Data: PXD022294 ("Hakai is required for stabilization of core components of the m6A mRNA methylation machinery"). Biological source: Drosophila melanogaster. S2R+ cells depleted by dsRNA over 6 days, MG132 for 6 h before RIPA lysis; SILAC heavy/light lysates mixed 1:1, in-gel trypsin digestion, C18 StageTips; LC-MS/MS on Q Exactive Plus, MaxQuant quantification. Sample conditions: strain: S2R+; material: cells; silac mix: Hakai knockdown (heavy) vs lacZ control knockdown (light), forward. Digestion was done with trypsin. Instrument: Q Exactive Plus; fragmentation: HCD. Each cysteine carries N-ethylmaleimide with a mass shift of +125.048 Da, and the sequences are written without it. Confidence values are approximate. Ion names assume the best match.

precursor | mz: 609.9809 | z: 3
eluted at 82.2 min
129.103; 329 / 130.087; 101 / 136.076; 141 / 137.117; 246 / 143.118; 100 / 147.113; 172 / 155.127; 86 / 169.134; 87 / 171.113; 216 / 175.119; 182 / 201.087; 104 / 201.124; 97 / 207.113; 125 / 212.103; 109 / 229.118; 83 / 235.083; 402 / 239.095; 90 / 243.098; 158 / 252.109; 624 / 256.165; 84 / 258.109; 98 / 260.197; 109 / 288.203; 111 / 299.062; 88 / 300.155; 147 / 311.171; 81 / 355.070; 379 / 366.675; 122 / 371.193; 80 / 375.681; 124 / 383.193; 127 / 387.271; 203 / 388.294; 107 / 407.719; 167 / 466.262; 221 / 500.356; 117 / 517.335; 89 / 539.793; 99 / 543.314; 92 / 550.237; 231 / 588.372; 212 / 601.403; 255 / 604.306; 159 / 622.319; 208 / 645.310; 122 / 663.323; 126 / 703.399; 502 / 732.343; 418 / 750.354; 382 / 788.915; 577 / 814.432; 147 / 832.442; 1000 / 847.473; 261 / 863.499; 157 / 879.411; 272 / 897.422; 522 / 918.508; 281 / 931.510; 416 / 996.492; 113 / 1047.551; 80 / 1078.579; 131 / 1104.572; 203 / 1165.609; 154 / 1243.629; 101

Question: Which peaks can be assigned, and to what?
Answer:
  832.442 y7
  252.109 b2
  788.915 y14++
  897.422 b8
  703.399 y6
  732.343 b7-H2O
  931.510 y8
  235.083 b2-NH3
  750.354 b7
  129.103 y1-H2O
  879.411 b8-H2O
  550.237 b5
  466.262 y8++
  588.372 y5
  147.113 y1
  407.719 y7-H2O++
  604.306 precursor-NH3+++
  1165.609 y10
  814.432 y7-H2O
  1078.579 y9
  663.323 b6
  375.681 b7++
  366.675 b7-H2O++
  645.310 b6-H2O
  996.492 b9
  212.103 internal PN
  260.197 y2
  388.294 y3
  201.087 internal AE
  130.087 y1-NH3
  539.793 y9++
  201.124 internal SL
  517.335 y4
  229.118 internal VE

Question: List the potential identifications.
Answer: NHPNSLSFVEDAEKLK
Confidence: almost certain
Other candidates: nothing close